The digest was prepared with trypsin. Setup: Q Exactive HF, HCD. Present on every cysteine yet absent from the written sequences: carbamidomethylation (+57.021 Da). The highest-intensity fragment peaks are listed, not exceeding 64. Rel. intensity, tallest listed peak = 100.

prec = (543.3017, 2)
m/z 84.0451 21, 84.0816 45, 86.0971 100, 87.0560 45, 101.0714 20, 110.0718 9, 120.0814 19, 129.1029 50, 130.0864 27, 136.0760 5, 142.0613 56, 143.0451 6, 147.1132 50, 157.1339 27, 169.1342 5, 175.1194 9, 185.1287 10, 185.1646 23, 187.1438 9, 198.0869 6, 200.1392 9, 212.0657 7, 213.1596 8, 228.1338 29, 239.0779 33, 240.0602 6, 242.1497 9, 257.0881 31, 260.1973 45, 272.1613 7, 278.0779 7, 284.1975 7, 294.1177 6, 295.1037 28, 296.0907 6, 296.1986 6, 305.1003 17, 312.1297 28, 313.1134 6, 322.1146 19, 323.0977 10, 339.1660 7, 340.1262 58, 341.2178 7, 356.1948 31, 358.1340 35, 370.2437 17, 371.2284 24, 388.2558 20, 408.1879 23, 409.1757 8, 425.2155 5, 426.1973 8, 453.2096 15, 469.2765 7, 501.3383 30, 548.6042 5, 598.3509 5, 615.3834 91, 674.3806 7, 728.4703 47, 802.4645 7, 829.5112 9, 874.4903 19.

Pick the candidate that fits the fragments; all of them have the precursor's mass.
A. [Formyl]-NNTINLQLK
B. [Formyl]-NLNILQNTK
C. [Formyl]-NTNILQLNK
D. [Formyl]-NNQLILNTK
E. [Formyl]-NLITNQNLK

Choice A ([Formyl]-NNTINLQLK).

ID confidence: high, 90%
Peak labels:
147.1132	y1
260.1973	y2
388.2558	y3
501.3383	y4
615.3834	y5
728.4703	y6
829.5112	y7
143.0451	b1
257.0881	b2
358.1340	b3
129.1029	y1-H2O
130.0864	y1-NH3
370.2437	y3-H2O
371.2284	y3-NH3
598.3509	y5-NH3
239.0779	b2-H2O
240.0602	b2-NH3
340.1262	b3-H2O
453.2096	b4-H2O
200.1392	IN-CO internal
228.1338	IN internal
242.1497	LQ internal
341.2178	INL internal
356.1948	NLQ internal
469.2765	INLQ internal
84.0451	imm. Q-NH3
84.0816	imm. K-NH3
86.0971	imm. L/I
87.0560	imm. N
101.0714	imm. Q